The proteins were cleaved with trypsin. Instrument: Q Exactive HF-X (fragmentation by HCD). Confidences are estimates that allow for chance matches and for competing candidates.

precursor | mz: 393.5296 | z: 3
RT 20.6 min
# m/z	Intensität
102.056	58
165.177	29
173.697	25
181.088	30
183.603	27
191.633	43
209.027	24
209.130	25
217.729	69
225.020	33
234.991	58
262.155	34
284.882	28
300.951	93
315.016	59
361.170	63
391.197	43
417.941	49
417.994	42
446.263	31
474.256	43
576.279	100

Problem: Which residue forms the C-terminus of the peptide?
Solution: Arginine [R].

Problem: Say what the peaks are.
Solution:
y2 +SR: 262.155
y3 +E: 391.197
y5 +GQ: 576.279
b3 +RGM(+15.99): 361.170
b3²⁺: 181.088
b4 +I: 474.256
a4: 446.263
E immonium: 102.056

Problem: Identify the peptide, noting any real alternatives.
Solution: RGM(+15.99)IEGQESR, probability 99%

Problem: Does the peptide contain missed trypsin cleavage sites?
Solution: It contains 1, located after R1.